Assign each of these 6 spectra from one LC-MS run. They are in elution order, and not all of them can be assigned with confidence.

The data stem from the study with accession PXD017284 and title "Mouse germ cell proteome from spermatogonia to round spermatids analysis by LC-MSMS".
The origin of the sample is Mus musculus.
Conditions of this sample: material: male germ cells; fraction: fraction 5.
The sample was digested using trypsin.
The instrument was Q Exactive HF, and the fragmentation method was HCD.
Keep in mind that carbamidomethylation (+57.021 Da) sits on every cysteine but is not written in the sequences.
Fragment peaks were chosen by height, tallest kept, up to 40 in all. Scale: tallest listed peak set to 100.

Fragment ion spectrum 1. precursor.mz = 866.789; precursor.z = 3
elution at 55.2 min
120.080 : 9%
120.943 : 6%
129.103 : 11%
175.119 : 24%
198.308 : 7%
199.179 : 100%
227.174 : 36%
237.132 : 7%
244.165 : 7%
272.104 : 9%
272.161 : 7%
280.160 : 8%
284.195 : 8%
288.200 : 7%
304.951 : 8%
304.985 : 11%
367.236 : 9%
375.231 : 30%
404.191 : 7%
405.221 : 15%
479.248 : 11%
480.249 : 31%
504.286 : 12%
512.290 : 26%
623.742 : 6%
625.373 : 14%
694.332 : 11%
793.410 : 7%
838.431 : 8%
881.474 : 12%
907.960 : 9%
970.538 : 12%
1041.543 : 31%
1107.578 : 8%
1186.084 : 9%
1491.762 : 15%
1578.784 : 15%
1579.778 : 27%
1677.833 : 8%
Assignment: LIGTMPGIHVSPEQQQQQLHSLR as its M+1 isotope [high, 99%]
Fragment assignments:
y1+	175.12
a2+	199.18
b2+	227.17
internal HV	237.13
internal IGT	272.16
b3+	284.20
y2+	288.20
b4-H2O+	367.24
y3+	375.23
internal PGIH	405.22
internal PGIHV	504.29
y4+	512.29
y5+	625.37
y15++	907.96
y18++	1041.54
y21++	1186.08
y12+	1491.76
y13+	1578.78
y13+ 13C	1579.78
y14+	1677.83

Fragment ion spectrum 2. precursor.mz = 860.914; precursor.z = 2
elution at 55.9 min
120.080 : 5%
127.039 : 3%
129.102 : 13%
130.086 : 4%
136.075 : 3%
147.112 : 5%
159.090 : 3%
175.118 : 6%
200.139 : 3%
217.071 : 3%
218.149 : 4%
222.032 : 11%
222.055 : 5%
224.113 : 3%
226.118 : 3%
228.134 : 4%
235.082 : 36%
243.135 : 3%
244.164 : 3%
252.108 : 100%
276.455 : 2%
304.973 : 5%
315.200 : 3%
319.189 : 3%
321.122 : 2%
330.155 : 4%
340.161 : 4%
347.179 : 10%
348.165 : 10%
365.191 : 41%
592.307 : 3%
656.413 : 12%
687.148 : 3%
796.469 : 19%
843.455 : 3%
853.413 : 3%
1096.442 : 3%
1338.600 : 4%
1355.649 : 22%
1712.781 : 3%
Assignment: NHLPQNYNFSNMIK as its M+1 isotope [fairly high, 90%]
Fragment assignments:
imm. F	120.08
y1-H2O+	129.10
y1-NH3+	130.09
imm. Y	136.08
y1+	147.11
a2+	224.11
internal PQ	226.12
b2-NH3+	235.08
b2+	252.11
internal PQN	340.16
b3-H2O+	347.18
b3-NH3+	348.17
b3+	365.19
y5+	592.31
y7+	853.41
y11-NH3+	1338.60
y11+	1355.65

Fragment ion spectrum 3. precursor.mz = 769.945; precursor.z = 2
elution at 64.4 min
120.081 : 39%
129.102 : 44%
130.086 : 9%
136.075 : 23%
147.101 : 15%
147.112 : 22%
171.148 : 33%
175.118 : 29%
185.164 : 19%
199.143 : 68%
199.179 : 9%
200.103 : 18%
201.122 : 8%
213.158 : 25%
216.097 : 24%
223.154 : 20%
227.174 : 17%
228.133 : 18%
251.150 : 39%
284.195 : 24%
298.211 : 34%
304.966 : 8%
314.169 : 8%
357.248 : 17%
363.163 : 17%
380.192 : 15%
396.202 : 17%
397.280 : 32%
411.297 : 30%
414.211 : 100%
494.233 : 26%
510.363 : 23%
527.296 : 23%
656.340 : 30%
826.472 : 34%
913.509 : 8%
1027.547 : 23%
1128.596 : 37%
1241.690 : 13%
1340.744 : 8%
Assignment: VVVLTNSPLEAQLR [high, 99%]
Fragment assignments:
a2+	171.15
y1+	175.12
b2+	199.14
b3+	298.21
internal LEA	314.17
b4+	411.30
y7+	826.47
y8+	913.51
y9+	1027.55
y10+	1128.60
y11+	1241.69
y12+	1340.74

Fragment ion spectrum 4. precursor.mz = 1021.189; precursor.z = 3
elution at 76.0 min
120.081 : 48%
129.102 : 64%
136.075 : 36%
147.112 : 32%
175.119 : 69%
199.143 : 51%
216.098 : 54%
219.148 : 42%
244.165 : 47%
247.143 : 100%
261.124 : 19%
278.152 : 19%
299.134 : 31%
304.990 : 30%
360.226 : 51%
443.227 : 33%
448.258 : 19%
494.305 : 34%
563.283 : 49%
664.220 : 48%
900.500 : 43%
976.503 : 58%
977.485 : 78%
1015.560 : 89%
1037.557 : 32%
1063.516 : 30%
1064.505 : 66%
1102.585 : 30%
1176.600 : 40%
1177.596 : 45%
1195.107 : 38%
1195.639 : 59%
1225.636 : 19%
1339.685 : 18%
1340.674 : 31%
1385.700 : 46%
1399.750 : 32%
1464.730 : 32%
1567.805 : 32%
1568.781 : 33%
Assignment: LGAPSNMPPTFPYISSPSISPPTPEPLHK as its M+2 isotope [low, 60%]; or anything else [low, 40%]
Fragment assignments:
imm. F	120.08
y1-H2O+	129.10
imm. Y	136.08
y1+	147.11
internal PSN	299.13
internal PPTF	443.23
y4+	494.31
y9+	1015.56
y10+	1102.59
y13+	1399.75
y28-H2O++	1464.73

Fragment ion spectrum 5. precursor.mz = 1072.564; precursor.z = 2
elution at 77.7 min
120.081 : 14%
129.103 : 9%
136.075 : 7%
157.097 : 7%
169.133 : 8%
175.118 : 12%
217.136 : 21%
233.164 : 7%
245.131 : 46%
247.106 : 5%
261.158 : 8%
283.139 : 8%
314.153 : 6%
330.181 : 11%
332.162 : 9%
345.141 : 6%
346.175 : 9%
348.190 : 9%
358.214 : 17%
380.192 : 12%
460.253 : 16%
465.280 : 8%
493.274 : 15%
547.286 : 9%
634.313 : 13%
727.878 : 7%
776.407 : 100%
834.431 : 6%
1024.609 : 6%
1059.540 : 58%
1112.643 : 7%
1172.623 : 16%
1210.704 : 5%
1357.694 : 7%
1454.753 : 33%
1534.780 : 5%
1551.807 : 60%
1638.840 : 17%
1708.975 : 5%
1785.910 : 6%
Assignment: LMLFSPPGQLPQSLSSPSTR as its M+1 isotope [high, 99%]
Fragment assignments:
imm. F	120.08
y1+	175.12
a2+	217.14
internal LF-CO	233.16
b2+	245.13
internal LF	261.16
internal PGQ	283.14
internal LFS-H2O	330.18
internal FSP	332.16
y3-NH3+	346.18
internal LFS	348.19
b3+	358.21
internal PPGQ	380.19
y4+	460.25
internal PPGQL	493.27
y5+	547.29
y6+	634.31
y14++	727.88
y15++	776.41
y8+	834.43
y10+	1059.54
y11+	1172.62
y13+	1357.69
y14+	1454.75
y15-NH3+	1534.78
y15+	1551.81
y16+	1638.84
y17+	1785.91

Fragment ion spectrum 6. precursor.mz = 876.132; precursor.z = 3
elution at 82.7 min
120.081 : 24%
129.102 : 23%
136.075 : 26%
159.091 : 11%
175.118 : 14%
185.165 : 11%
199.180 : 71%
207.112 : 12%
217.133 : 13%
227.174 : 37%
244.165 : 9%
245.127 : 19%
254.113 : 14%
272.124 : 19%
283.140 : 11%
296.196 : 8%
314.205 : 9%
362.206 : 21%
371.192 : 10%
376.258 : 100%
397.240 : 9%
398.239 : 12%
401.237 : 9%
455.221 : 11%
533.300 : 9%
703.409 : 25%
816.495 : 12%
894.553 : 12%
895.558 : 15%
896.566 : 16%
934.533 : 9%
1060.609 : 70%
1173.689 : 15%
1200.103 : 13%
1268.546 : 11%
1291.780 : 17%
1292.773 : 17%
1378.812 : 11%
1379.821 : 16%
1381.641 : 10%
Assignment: LLSFYEQQEGEKLPFLGLALSSR as its M+1 isotope [fairly high, 90%]
Fragment assignments:
imm. F	120.08
imm. Y	136.08
y1+	175.12
a2+	199.18
b2+	227.17
y2-NH3+	245.13
b3-H2O+	296.20
b3+	314.21
y5+	533.30
y7+	703.41
y8+	816.50
y10+	1060.61
y11+	1173.69
y21++	1200.10